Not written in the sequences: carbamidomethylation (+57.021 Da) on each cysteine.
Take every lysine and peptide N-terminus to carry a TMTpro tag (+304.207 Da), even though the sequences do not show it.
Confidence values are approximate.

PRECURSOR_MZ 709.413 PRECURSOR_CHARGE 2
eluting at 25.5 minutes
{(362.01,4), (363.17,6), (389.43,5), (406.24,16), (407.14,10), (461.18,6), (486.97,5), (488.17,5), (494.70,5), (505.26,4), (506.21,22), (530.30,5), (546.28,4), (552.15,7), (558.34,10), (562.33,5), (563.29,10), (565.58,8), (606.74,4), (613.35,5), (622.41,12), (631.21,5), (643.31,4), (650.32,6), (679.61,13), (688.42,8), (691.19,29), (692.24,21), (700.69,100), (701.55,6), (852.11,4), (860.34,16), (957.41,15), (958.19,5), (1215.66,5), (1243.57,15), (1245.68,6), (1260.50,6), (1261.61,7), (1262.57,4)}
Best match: RAQAEQAALR
Confidence: 0.99
Modified residues: only the fixed ones | Chemical formula: C53[13C]7H105N19[15N]2O18 | Calculated mass: 1416.8122 Da | Intensity explained: 44% | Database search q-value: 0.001 | From protein: Plectin (PLEC, Q15149) | Position in protein: 2286-2295 | Taxon: Homo sapiens | Stretches of unproven order: A2-E5, A7-L9
Marked peaks:
{(362.01,4) (none), (363.17,6) (none), (389.43,5) (none), (406.24,16) (none), (407.14,10) (none), (461.18,6) (b1), (486.97,5) (none), (488.17,5) (none), (494.70,5) (b6 2+), (505.26,4) (none), (506.21,22) (none), (530.30,5) (none), (546.28,4) (none), (552.15,7) (none), (558.34,10) (y5), (562.33,5) (none), (563.29,10) (none), (565.58,8) (none), (606.74,4) (none), (613.35,5) (none), (622.41,12) (b9 2+), (631.21,5) (none), (643.31,4) (b3-NH3), (650.32,6) (none), (679.61,13) (none), (688.42,8) (none), (691.19,29) (none), (692.24,21) (none), (700.69,100) (precursor-H2O 2+), (701.55,6) (none), (852.11,4) (none), (860.34,16) (b5), (957.41,15) (y9), (958.19,5) (none), (1215.66,5) (a9), (1243.57,15) (b9), (1245.68,6) (none), (1260.50,6) (none), (1261.61,7) (none), (1262.57,4) (none)}

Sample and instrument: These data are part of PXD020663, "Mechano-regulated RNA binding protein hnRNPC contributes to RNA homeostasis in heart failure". Organism(s): Homo sapiens. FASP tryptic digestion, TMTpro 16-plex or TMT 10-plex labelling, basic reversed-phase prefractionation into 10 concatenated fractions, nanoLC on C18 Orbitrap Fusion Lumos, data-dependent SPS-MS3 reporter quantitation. For digestion, trypsin was used. Spectra from Orbitrap Fusion Lumos, fragmentation method CID. Fragment masses are of low resolution, good to about 0.5 m/z.